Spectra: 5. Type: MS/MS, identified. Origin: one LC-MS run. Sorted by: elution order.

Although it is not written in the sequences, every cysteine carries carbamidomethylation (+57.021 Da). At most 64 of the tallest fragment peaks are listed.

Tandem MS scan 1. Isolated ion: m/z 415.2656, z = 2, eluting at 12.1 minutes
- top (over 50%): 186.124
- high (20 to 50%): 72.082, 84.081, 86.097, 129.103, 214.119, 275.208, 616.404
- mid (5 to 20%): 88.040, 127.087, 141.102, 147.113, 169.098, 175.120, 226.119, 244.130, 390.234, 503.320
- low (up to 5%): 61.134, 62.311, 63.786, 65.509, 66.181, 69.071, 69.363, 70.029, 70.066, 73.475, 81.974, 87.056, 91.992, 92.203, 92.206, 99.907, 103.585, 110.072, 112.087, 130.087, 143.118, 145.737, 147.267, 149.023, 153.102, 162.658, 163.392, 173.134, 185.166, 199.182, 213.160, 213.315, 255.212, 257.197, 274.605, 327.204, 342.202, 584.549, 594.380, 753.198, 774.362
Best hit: NVILDKK
Probability: 0.95
Other possibilities: -
Formula: C37H68N10O11; Calculated mass: 828.5069 Da; Error: +11.7 ppm; Backbone bonds with an ion: 5 of 6; Order not shown by the fragments: N1-V2
Fragment assignments: imm V = 72.082; imm K-17 = 84.081; imm L/I = 86.097; a1 = 87.056; imm D = 88.040; y1-18 = 129.103; y1-17 = 130.087; y1 = 147.113; internal-VI-28 = 185.166; a2 = 186.124; internal-VI = 213.160; b2 = 214.119; internal-DK = 244.130; y2-18 = 257.197; y2 = 275.208; b3 = 327.204; internal-ILD = 342.202; y3 = 390.234; y4 = 503.320; y5 = 616.404

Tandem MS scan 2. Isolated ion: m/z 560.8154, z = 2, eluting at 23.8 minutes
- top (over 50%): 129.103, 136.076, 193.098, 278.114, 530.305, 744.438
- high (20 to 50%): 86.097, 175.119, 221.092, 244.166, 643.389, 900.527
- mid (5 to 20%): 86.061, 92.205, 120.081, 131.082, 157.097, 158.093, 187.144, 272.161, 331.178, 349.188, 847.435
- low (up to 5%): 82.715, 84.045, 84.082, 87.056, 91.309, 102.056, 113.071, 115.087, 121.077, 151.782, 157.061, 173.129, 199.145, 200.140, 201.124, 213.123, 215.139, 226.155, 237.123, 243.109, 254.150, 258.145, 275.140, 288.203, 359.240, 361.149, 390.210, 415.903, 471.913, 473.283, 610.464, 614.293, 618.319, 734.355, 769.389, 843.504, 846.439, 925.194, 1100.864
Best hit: GYGVTIGNALR
Probability: 0.99
Other possibilities: -
Formula: C49H81N15O15; Calculated mass: 1119.6037 Da; Error: +11.2 ppm; Backbone bonds with an ion: 9 of 10; Order not shown by the fragments: G1-Y2
Fragment assignments: imm L/I = 86.097; imm N = 87.056; internal-GV-28 = 129.103; imm Y = 136.076; internal-GV = 157.097; y1-17 = 158.093; internal-VT-28 = 173.129; y1 = 175.119; internal-TI-28 = 187.144; a2 = 193.098; internal-VT = 201.124; internal-TI = 215.139; b2 = 221.092; internal-GNA = 243.109; internal-TIG-18 = 254.150; internal-GVT = 258.145; internal-TIG = 272.161; b3 = 278.114; y2 = 288.203; y3 = 359.240; y4 = 473.283; y5 = 530.305; y6 = 643.389; y7 = 744.438; y8 = 843.504; y9 = 900.527

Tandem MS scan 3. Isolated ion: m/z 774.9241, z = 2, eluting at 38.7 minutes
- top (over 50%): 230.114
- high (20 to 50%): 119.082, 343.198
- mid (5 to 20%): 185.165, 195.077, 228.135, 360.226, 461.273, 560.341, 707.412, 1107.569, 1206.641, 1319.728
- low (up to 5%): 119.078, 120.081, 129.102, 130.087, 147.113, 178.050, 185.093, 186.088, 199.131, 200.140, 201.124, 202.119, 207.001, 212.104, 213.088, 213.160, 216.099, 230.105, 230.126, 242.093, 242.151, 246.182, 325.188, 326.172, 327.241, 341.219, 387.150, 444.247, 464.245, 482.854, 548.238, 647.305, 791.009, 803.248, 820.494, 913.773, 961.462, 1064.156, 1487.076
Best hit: TQLVGDDLFVTNVK
Probability: 0.99
Other possibilities: -
Formula: C69H113N17O23; Calculated mass: 1547.8195 Da; Error: +9.1 ppm; Backbone bonds with an ion: 10 of 13; Order not shown by the fragments: T1-Q2, G5-D7
Fragment assignments: imm F = 120.081; y1-18 = 129.102; y1-17 = 130.087; y1 = 147.113; internal-LV-28 = 185.165; internal-VT = 201.124; a2 = 202.119; b2-18 = 212.104; b2-17 = 213.088; internal-LV = 213.160; internal-TN = 216.099; b2 = 230.114; internal-QL = 242.151; y2 = 246.182; b3-18 = 325.188; b3-17 = 326.172; internal-QLV = 341.219; b3 = 343.198; y3 = 360.226; internal-VGDD = 387.150; y4-17 = 444.247; y4 = 461.273; y5 = 560.341; y6 = 707.412; y7 = 820.494; y10 = 1107.569; y11 = 1206.641; y12 = 1319.728

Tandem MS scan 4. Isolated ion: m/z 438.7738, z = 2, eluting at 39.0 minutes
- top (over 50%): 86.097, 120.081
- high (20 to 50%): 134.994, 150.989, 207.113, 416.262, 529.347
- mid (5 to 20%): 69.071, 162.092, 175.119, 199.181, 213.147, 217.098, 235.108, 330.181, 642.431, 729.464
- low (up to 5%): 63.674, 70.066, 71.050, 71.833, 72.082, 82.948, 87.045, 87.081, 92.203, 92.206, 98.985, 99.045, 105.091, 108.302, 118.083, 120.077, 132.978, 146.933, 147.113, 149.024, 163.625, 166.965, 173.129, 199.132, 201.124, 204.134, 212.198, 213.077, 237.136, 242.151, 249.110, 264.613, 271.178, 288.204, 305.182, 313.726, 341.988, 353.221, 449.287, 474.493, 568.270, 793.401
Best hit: FSLLGALR
Probability: 0.99
Other possibilities: -
Formula: C41H69N11O10; Calculated mass: 875.5229 Da; Error: +11.6 ppm; Backbone bonds with an ion: 6 of 7; Order not shown by the fragments: G5-A6
Fragment assignments: imm L/I = 86.097; imm F = 120.081; internal-SL-28 = 173.129; y1 = 175.119; internal-SL = 201.124; a2 = 207.113; b2-18 = 217.098; b2 = 235.108; internal-LGA = 242.151; y2-17 = 271.178; y2 = 288.204; b3-18 = 330.181; y4 = 416.262; y5 = 529.347; y6 = 642.431; y7 = 729.464

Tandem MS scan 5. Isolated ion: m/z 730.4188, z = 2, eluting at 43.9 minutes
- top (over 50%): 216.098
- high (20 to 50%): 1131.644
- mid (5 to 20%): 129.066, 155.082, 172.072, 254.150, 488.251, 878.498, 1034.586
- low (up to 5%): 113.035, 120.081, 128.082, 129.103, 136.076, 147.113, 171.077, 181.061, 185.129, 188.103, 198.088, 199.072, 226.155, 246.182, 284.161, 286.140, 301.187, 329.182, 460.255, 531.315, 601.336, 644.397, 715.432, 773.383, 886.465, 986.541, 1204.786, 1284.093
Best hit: TNIPGVYAIGDIVK
Probability: 0.99
Other possibilities: -
Formula: C67H110N16O20; Calculated mass: 1458.8082 Da; Error: +10.1 ppm; Backbone bonds with an ion: 10 of 13; Order not shown by the fragments: T1-N2, G5-V6, D11-I12
Fragment assignments: y1-18 = 129.103; imm Y = 136.076; y1 = 147.113; internal-PG = 155.082; internal-AI = 185.129; a2 = 188.103; b2-18 = 198.088; b2-17 = 199.072; b2 = 216.098; y2 = 246.182; internal-PGV = 254.150; internal-IGD = 286.140; a3 = 301.187; b3 = 329.182; internal-PGVYA = 488.251; y5 = 531.315; internal-PGVYAI = 601.336; y6 = 644.397; y7 = 715.432; y8 = 878.498; b10 = 986.541; y10 = 1034.586; y11 = 1131.644

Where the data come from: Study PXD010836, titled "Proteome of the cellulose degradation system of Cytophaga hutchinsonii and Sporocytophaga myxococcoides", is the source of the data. Species in the dataset: Cytophaga hutchinsonii and Sporocytophaga myxococcoides. Two soil Bacteroidetes cellulose degraders, Cytophaga hutchinsonii and Sporocytophaga myxococcoides, were grown on filter paper (crystalline cellulose) or pectin, sampled at early (about 6 days) and late (14 days) growth stages. Late-stage cells were fractionated into extracellular soluble, periplasmic, cytoplasmic, inner membrane and outer membrane fractions. Label-free proteomics was used to identify cellulolytic enzymes and infer their localization. Sample details: strain: DSM11118; extract: inner membrane fraction; medium: McBride minimal medium. For digestion, trypsin was used. The instrument in this experiment was Q Exactive; ions were fragmented by HCD.